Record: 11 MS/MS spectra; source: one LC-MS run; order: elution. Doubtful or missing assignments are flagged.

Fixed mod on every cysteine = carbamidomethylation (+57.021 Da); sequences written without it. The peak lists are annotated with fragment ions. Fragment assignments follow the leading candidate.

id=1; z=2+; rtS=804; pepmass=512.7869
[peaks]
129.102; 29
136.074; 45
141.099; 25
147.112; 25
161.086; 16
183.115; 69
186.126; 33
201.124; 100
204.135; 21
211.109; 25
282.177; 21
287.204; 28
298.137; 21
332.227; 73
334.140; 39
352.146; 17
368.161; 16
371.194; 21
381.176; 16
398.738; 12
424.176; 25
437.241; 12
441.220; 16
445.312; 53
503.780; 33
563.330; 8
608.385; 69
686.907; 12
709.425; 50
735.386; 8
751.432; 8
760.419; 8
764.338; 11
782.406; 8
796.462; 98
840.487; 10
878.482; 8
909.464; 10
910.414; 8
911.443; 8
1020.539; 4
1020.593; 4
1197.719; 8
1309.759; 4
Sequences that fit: unassigned

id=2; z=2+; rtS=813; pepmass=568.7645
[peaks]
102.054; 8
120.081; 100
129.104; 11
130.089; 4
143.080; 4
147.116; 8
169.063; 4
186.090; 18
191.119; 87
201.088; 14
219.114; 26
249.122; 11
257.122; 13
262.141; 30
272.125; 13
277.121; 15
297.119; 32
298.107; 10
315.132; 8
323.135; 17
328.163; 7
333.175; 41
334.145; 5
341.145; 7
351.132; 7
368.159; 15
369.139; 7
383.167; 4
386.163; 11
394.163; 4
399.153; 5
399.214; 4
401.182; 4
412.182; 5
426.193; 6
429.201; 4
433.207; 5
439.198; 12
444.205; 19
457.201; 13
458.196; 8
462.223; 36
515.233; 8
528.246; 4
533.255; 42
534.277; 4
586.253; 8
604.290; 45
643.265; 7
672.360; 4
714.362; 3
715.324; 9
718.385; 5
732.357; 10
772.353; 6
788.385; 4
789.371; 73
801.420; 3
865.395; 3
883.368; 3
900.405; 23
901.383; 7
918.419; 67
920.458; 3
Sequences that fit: unknown

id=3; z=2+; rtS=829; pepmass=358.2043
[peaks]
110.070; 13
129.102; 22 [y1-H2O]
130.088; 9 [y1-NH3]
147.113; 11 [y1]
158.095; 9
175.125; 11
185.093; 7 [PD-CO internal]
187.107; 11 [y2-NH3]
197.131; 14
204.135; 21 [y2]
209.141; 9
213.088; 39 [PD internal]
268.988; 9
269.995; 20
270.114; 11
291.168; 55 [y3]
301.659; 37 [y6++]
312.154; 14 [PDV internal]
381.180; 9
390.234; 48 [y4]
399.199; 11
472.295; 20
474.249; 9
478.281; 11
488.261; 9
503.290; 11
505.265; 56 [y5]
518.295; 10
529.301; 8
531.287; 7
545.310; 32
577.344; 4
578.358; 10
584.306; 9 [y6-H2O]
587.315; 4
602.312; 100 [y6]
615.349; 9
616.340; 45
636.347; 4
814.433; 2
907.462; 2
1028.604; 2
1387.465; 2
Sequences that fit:
1. IPDVSGK (near certain, 99%)

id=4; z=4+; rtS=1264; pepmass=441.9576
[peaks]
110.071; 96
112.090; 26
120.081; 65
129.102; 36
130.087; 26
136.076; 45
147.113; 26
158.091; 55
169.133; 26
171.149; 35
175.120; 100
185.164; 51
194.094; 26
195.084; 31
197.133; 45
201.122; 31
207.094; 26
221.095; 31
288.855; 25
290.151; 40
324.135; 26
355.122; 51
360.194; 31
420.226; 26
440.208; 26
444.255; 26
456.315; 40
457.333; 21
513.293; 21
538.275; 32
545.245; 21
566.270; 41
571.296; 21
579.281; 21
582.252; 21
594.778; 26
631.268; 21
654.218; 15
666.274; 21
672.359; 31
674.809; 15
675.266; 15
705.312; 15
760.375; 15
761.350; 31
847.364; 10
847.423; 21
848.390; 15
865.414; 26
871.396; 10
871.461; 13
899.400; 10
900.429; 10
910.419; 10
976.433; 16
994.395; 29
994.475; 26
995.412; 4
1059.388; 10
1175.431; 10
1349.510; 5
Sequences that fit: unidentified

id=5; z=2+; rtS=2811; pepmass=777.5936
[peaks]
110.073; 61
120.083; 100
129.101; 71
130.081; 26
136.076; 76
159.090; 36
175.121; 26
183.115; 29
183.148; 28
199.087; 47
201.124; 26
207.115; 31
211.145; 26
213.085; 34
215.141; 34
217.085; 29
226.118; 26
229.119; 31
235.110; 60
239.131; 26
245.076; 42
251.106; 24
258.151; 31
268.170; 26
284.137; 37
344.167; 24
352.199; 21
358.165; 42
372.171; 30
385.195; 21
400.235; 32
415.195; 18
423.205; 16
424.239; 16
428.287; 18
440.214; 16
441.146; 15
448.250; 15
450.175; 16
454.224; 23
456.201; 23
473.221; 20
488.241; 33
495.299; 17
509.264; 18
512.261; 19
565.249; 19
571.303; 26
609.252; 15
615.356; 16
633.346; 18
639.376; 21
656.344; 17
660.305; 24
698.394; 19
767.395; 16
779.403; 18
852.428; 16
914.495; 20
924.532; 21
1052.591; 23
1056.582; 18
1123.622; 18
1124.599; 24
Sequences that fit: unknown

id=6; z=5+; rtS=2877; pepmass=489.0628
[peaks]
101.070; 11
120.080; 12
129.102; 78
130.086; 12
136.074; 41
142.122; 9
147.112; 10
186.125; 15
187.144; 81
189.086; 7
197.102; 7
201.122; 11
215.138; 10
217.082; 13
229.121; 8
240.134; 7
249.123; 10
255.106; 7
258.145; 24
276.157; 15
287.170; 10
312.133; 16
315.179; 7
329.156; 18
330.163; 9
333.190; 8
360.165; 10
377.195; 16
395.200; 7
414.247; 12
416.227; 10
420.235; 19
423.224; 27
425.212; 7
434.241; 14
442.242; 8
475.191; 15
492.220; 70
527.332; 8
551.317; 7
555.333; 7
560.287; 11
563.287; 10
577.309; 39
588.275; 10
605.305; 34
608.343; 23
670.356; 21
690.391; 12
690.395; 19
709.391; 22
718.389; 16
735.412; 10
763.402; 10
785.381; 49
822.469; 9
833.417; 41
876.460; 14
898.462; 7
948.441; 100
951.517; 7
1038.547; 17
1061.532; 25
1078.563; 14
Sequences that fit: no reliable match

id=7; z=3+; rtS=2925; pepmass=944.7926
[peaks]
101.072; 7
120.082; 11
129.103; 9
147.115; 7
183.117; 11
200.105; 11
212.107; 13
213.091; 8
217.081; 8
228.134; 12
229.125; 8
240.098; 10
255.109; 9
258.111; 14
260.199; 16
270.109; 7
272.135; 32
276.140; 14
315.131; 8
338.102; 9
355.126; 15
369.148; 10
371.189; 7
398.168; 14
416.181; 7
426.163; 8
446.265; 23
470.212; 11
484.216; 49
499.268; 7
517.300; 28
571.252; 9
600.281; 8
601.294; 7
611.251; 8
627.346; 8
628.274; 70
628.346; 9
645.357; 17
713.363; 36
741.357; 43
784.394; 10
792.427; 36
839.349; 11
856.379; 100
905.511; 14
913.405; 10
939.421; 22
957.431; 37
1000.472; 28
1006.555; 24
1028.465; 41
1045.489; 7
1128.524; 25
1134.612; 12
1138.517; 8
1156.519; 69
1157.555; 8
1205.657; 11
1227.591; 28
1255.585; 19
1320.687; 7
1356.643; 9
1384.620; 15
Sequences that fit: no confident match

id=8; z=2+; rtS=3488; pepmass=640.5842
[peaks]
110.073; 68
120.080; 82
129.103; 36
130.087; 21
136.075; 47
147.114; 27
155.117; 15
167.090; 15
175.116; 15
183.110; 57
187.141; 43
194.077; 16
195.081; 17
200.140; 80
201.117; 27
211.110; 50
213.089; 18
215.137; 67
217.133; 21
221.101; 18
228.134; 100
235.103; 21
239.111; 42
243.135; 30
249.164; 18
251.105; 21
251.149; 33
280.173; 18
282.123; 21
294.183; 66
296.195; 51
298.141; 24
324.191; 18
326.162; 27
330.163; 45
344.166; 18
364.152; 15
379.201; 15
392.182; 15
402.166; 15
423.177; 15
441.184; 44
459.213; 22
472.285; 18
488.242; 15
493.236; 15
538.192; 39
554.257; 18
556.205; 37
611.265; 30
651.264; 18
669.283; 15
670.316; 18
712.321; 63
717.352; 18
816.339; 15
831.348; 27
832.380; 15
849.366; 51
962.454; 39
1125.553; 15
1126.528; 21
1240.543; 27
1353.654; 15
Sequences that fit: not identified

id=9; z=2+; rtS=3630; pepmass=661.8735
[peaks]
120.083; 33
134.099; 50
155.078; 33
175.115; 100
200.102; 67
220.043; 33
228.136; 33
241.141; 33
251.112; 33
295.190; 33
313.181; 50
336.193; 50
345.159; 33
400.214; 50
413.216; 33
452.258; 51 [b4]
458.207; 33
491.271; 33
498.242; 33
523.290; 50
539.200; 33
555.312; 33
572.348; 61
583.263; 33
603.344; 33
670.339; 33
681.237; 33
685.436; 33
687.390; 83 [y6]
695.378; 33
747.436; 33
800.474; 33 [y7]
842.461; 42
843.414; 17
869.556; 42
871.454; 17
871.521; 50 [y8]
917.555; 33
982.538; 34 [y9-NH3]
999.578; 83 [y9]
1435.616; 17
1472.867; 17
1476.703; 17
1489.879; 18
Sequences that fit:
1. (pyro)-QLVQALQAALER (very likely, 85%)

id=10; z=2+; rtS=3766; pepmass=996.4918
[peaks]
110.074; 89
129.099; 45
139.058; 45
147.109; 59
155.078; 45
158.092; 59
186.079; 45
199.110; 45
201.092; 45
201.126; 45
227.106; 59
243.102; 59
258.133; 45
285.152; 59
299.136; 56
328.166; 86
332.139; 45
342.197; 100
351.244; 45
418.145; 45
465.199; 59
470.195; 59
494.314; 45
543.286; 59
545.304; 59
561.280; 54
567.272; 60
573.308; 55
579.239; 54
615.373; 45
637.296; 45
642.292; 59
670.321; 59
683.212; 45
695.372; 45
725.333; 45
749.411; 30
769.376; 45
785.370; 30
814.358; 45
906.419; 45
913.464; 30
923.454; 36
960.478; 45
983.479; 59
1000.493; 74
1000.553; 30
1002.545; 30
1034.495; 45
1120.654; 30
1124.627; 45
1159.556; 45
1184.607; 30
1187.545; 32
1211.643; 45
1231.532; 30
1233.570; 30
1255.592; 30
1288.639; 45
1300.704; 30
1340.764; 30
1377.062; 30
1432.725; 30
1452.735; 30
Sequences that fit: none found

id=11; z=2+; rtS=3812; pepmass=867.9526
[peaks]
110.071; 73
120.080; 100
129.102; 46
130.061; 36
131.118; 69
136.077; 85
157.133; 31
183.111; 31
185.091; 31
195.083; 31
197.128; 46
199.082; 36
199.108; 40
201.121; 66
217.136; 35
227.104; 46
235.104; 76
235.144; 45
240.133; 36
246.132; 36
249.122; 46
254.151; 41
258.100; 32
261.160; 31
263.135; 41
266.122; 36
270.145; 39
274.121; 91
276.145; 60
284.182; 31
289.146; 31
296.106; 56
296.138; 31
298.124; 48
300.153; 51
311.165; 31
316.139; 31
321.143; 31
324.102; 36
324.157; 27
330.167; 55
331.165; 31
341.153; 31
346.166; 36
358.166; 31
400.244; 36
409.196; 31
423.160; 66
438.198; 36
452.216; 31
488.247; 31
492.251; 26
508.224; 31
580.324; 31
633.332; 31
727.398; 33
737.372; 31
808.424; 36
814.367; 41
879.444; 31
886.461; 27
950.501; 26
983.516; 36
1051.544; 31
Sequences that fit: none found

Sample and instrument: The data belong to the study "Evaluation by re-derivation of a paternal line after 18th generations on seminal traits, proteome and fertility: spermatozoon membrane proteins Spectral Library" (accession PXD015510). Origin (species): Oryctolagus cuniculus cuniculus. Sample conditions: strain: paternal line R; material: spermatozoa. The protease used was trypsin. The instrument in this experiment was TripleTOF 5600.